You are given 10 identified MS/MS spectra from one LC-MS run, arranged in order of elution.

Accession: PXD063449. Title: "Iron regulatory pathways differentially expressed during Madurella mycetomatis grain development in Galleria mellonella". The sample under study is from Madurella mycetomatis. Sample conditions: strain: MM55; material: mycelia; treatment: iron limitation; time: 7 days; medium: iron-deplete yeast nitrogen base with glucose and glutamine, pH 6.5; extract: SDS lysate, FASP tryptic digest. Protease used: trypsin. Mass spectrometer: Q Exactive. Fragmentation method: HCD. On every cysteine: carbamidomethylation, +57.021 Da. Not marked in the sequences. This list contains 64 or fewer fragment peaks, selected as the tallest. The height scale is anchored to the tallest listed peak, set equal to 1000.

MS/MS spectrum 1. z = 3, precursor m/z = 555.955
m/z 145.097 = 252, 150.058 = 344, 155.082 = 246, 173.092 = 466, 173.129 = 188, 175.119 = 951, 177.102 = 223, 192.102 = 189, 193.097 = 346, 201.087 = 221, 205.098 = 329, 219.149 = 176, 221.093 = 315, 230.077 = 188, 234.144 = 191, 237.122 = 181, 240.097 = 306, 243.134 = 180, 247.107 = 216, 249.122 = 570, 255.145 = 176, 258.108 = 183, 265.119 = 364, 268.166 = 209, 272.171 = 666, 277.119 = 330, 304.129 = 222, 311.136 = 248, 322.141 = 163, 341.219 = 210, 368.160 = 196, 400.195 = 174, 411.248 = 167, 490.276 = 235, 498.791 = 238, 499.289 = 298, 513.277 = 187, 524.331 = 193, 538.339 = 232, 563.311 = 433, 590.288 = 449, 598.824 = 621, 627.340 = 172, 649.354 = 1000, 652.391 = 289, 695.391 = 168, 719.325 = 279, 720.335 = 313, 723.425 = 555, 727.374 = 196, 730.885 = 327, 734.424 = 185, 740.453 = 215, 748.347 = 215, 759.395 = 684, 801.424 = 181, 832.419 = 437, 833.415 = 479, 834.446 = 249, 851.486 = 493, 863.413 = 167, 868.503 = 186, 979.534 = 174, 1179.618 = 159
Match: FGYTAEQQAQLRPR picked at isotope +1
How sure: near certain
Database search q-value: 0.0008 | Protein match: Anthranilate synthase component 1 (MMYC01_203899, A0A175WBT2) | Precursor neutral mass: 1664.843 Da (M+1 peak)
Explained peaks:
  145.097 int TA-28
  155.082 int TA-18
  173.092 int TA
  175.119 y(1)
  177.102 a(2)
  193.097 int GY-28
  201.087 int AE
  205.098 b(2)
  221.093 int GY
  237.122 int YT-28
  240.097 int EQ-18
  247.107 int YT-18
  255.145 y(2)-17
  258.108 int EQ
  265.119 int YT
  272.171 y(2)
  304.129 int GYT-18
  322.141 int GYT
  368.160 b(3)
  411.248 y(3)-17
  490.276 y(8)-17^2
  498.791 y(8)^2
  499.289 y(8)^2+i
  524.331 y(4)-17
  563.311 y(9)^2
  598.824 y(10)^2
  649.354 y(11)^2
  652.391 y(5)-17
  723.425 y(6)-17
  730.885 y(12)^2
  740.453 y(6)
  759.395 y(13)^2
  851.486 y(7)-17
  868.503 y(7)
  979.534 y(8)-17
  1179.618 y(10)-17

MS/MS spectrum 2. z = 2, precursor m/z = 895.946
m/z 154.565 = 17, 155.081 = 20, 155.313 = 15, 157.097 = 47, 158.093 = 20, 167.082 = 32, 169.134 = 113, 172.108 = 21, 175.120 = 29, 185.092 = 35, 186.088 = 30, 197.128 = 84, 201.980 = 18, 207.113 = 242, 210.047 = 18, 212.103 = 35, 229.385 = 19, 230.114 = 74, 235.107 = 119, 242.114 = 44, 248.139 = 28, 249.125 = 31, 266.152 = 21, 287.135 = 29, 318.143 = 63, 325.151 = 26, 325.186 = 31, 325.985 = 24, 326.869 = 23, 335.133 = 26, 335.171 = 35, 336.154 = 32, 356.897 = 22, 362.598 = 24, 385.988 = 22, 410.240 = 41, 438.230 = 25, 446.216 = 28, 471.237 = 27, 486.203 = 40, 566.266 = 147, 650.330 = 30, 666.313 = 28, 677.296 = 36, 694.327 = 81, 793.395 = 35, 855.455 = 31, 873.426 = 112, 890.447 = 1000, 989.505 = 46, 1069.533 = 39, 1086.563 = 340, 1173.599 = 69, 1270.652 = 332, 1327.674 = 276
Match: SFTQGPSPVPVQGGGYGR
How sure: near certain
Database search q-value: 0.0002 | Protein match: ATP-dependent RNA helicase DED1 (MMYC01_206606, A0A175VY85) | Precursor neutral mass: 1789.877 Da
Explained peaks:
  155.081 int GP
  157.097 int PS-28
  158.093 y(1)-17
  167.082 int PS-18
  169.134 int PV-28
  175.120 y(1)
  185.092 int PS
  186.088 int QG
  197.128 int PV
  207.113 a(2)
  212.103 int TQ-18
  230.114 int TQ
  235.107 b(2)
  242.114 int GPS
  249.125 int FT
  287.135 int TQG
  318.143 b(3)-18
  325.186 int PVQ
  335.133 int GGGY
  336.154 b(3)
  566.266 y(6)
  677.296 y(7)-17
  694.327 y(7)
  793.395 y(8)
  873.426 y(9)-17
  890.447 y(9)
  989.505 y(10)
  1069.533 y(11)-17
  1086.563 y(11)
  1173.599 y(12)
  1270.652 y(13)
  1327.674 y(14)

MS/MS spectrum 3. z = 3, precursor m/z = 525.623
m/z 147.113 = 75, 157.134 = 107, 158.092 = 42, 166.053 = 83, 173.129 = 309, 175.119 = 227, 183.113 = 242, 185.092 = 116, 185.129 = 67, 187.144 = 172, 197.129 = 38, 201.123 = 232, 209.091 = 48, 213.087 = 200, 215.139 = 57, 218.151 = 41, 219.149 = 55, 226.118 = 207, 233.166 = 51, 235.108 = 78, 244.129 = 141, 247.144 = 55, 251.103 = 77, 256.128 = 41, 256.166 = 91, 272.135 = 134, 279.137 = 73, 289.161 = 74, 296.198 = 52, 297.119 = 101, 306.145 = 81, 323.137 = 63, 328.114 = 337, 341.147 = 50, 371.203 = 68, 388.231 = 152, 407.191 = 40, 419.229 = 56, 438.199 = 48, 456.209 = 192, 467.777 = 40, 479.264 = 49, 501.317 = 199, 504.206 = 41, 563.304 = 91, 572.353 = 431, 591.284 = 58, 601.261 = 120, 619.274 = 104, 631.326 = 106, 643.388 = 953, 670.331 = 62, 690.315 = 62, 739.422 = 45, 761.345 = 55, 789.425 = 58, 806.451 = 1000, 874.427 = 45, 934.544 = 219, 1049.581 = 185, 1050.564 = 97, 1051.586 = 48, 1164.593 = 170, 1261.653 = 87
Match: VTIPDDKYAALVNR
How sure: near certain
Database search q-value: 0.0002 | Protein match: Malate dehydrogenase (MMYC01_208762, A0A175VPT8) | Precursor neutral mass: 1573.847 Da
Explained peaks:
  157.134 int AL-28
  158.092 y(1)-17
  173.129 a(2)
  175.119 y(1)
  183.113 b(2)-18
  185.092 int PD-28
  185.129 int AL
  187.144 int TI-28
  197.129 int TI-18
  201.123 b(2)
  213.087 int PD
  215.139 int TI
  235.108 int YA
  244.129 int DK
  256.166 int AAL
  272.135 y(2)-17
  289.161 y(2)
  296.198 b(3)-18
  306.145 int YAA
  328.114 int PDD
  371.203 y(3)-17
  388.231 y(3)
  407.191 int DKY
  419.229 int YAAL
  456.209 int PDDK
  467.777 y(8)^2
  501.317 y(4)
  572.353 y(5)
  619.274 int PDDKY
  631.326 y(11)^2
  643.388 y(6)
  789.425 y(7)-17
  806.451 y(7)
  934.544 y(8)
  1049.581 y(9)
  1164.593 y(10)
  1261.653 y(11)

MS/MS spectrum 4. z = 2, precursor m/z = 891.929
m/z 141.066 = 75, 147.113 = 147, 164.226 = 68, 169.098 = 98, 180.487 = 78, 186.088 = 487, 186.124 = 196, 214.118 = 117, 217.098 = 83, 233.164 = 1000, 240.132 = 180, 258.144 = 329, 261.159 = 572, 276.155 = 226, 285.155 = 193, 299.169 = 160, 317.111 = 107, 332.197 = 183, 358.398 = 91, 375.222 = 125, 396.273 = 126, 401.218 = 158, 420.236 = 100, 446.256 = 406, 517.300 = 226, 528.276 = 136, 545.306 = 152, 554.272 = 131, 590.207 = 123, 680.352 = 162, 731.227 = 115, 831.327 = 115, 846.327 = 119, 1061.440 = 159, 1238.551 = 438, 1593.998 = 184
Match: FLANVGQEEDYAAVEK
How sure: near certain
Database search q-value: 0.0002 | Protein match: Argininosuccinate synthase (MMYC01_202371, A0A175W9J8) | Precursor neutral mass: 1781.843 Da
Explained peaks:
  147.113 y(1)
  186.088 int AN
  186.124 int NV-28
  214.118 int NV
  233.164 a(2)
  258.144 y(2)-18
  261.159 b(2)
  276.155 y(2)
  285.155 int ANV
  299.169 int LAN
  332.197 b(3)
  375.222 y(3)
  446.256 y(4)
  517.300 y(5)
  528.276 b(5)-17
  545.306 b(5)
  680.352 y(6)
  1238.551 y(11)

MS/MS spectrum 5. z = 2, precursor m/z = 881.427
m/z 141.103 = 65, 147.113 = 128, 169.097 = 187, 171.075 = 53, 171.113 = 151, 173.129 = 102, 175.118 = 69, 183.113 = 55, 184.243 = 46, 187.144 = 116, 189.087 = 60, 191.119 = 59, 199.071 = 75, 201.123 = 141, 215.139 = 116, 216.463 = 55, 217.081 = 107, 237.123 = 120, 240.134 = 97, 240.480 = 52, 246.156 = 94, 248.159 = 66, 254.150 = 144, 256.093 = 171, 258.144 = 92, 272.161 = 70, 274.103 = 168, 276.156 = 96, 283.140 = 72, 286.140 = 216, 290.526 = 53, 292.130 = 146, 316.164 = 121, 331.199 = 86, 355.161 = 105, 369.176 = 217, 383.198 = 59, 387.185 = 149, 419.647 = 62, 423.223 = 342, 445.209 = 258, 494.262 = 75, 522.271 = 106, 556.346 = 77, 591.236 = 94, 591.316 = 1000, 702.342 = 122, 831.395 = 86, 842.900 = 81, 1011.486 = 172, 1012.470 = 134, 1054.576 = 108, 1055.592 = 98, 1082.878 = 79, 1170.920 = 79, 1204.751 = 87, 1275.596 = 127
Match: LGDTVTYYQEPAFEK picked at isotope +1
How sure: near certain
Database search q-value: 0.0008 | Protein match: Mitochondrial import inner membrane translocase subunit TIM50 (MMYC01_200612, A0A175WH51) | Precursor neutral mass: 1760.839 Da (M+1 peak)
Explained peaks:
  141.103 int PA-28
  147.113 y(1)
  169.097 int PA
  171.113 b(2)
  173.129 int TV-28
  183.113 int TV-18
  189.087 int DT-28
  199.071 int DT-18
  201.123 int TV
  217.081 int DT
  256.093 int GDT-18
  258.144 a(3)
  274.103 int GDT
  276.156 y(2)
  286.140 b(3)
  292.130 int YQ
  316.164 int PAF
  355.161 int QEP
  369.176 b(4)-18
  387.185 b(4)
  423.223 y(3)
  445.209 int EPAF
  494.262 y(4)
  591.316 y(5)
  702.342 y(6)-18
  831.395 y(7)-17
  1011.486 y(8)
  1275.596 y(10)

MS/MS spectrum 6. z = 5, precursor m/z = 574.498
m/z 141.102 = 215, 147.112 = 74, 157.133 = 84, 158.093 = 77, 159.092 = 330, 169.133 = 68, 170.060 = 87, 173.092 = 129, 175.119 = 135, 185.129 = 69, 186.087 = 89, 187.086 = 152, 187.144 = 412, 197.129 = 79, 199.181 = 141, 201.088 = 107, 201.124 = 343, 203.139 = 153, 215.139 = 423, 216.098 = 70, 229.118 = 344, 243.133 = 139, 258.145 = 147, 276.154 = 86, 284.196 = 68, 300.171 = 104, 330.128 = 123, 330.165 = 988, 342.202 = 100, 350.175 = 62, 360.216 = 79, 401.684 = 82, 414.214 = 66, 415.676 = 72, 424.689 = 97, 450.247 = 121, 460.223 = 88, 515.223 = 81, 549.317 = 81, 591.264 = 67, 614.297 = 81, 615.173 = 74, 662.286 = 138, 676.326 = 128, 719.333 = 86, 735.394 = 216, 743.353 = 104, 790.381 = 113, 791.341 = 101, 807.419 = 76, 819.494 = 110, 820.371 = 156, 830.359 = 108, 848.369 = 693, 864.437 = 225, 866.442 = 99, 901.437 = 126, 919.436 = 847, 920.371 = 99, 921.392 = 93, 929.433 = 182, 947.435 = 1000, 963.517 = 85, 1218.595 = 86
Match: LWNAEEITALLKEHDLAKDEAAEEK picked at isotope +2
How sure: very likely
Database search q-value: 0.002 | Protein match: Proteasome subunit alpha type (MMYC01_200475, A0A175WHI3) | Precursor neutral mass: 2867.454 Da (M+2 peak)
Explained peaks:
  147.112 y(1)
  159.092 immonium W
  258.145 y(2)-18
  276.154 y(2)
  300.171 b(2)
  330.128 int AEE
  414.214 b(3)
  460.223 y(8)^2
  614.297 b(5)
  676.326 y(6)
  791.341 y(7)
  864.437 b(23)^3
  901.437 y(8)-18
  919.436 y(8)
  1218.595 y(11)

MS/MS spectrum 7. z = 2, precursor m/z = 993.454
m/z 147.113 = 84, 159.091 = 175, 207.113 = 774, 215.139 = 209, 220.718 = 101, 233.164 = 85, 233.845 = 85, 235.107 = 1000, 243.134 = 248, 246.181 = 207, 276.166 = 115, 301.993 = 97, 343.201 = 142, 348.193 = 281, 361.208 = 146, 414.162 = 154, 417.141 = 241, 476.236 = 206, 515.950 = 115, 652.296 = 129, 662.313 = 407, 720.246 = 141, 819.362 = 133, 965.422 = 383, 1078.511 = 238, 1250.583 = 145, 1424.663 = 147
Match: SFIESN(+0.98)GTALSTDWDDVK
How sure: very likely
Protein match: Protein SGT1 A (MMYC01_204879, A0A175W2N7) | Precursor neutral mass: 1984.893 Da
Explained peaks:
  147.113 y(1)
  159.091 immonium W
  207.113 a(2)
  215.139 int IE-28
  235.107 b(2)
  243.134 int IE
  246.181 y(2)
  343.201 y(3)-18
  348.193 b(3)
  361.208 y(3)
  417.141 int DWD
  476.236 y(4)
  662.313 y(5)
  819.362 b(8)-18
  965.422 y(8)
  1078.511 y(9)
  1250.583 y(11)

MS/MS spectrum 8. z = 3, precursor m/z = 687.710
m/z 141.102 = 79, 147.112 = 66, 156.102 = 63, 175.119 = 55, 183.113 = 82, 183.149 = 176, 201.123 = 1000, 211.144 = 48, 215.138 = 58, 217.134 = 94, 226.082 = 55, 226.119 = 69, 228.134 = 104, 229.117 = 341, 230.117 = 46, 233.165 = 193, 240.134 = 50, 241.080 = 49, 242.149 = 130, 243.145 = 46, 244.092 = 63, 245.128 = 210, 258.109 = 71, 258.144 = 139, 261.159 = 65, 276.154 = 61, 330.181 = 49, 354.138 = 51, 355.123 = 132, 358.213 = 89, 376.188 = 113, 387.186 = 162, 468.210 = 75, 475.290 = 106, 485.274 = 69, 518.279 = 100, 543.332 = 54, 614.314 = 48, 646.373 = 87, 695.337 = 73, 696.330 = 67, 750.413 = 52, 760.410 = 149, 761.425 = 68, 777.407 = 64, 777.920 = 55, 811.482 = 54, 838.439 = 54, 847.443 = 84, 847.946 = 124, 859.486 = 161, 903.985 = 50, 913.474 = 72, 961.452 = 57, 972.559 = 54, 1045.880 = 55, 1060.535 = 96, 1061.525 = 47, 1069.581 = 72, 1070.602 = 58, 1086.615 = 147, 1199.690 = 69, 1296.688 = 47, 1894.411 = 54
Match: DLFLQENLNLVNKLEEK picked at isotope +2
How sure: near certain
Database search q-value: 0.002 | Protein match: Protein arg-6, mitochondrial (MMYC01_207292, A0A175VYM0) | Precursor neutral mass: 2060.108 Da (M+2 peak)
Explained peaks:
  147.112 y(1)
  201.123 a(2)
  226.082 int EN-18
  228.134 int NL
  229.117 b(2)
  233.165 int LF-28
  242.149 int LQ
  243.145 int NK
  244.092 int EN
  258.109 int QE
  258.144 y(2)-18
  261.159 int LF
  276.154 y(2)
  376.188 b(3)
  387.186 y(3)-18
  518.279 y(4)
  646.373 y(5)
  760.410 y(6)
  777.407 y(13)-17^2
  859.486 y(7)
  972.559 y(8)
  1069.581 y(9)-17
  1086.615 y(9)
  1199.690 y(10)

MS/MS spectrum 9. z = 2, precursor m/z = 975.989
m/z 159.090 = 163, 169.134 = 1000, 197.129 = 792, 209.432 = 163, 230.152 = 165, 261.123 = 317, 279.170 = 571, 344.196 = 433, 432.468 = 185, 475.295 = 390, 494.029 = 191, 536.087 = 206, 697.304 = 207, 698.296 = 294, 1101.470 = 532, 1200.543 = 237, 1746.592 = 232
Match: TGDTKPEEDQVLYPVFL
How sure: very likely
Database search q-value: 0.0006 | Protein match: Aminopeptidase (MMYC01_204192, A0A175W353) | Precursor neutral mass: 1949.963 Da
Explained peaks:
  279.170 y(2)
  344.196 int PVF
  475.295 y(4)
  698.296 int PEEDQV
  1101.470 b(10)
  1200.543 b(11)

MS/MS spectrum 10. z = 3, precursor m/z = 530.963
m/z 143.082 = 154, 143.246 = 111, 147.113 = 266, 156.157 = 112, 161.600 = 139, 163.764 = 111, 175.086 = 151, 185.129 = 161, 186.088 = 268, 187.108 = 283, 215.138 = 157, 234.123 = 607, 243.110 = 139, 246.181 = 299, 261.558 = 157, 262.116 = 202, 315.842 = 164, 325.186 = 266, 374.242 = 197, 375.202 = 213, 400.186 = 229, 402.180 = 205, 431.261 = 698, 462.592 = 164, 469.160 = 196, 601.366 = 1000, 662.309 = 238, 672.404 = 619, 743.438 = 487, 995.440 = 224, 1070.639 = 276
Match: NFLESALAAAGLGGAVK picked at isotope +2
How sure: near certain
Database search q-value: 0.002 | Protein match: Uncharacterized protein (MMYC01_204355, A0A175W5T7) | Precursor neutral mass: 1589.867 Da (M+2 peak)
Explained peaks:
  143.082 int AA
  147.113 y(1)
  185.129 int AL
  186.088 int GGA
  234.123 a(2)
  246.181 y(2)
  262.116 b(2)
  374.242 y(4)
  375.202 b(3)
  431.261 y(5)
  601.366 y(7)
  662.309 b(6)
  672.404 y(8)
  743.438 y(9)